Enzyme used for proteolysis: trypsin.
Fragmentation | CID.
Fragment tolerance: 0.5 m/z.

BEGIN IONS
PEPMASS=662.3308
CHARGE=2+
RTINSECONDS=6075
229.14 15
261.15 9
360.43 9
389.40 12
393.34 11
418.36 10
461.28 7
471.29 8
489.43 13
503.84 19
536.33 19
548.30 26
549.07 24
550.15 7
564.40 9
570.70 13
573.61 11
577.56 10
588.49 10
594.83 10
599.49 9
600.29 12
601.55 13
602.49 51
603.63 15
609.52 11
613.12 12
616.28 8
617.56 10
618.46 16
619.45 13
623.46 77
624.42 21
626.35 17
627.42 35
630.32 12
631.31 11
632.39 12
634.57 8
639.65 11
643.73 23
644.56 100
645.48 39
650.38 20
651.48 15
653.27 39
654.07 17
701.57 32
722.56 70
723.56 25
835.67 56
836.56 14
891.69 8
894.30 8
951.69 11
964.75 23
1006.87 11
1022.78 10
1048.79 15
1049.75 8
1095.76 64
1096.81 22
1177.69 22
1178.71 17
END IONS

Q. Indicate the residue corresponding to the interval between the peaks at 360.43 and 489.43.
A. Delta = 129.00; match: glutamate (E) (residue mass 129.04).

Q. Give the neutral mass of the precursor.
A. 1322.647 Da, from (m/z − 1.00728) × 2.

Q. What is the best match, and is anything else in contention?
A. VEMEIVSM[Oxidation]LEK - 99%

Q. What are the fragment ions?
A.
- 360.43: b3
- 389.40: y3
- 461.28: a4
- 471.29: b4-H2O
- 489.43: b4
- 536.33: y4
- 602.49: b5
- 603.63: b5 isotope
- 613.12: y10++
- 623.46: y5
- 624.42: y5 isotope
- 653.27: prec-H2O++
- 701.57: b6
- 722.56: y6
- 723.56: y6 isotope
- 835.67: y7
- 836.56: y7 isotope
- 964.75: y8
- 1048.79: b9
- 1049.75: b9 isotope
- 1095.76: y9
- 1096.81: y9 isotope
- 1177.69: b10
- 1178.71: b10 isotope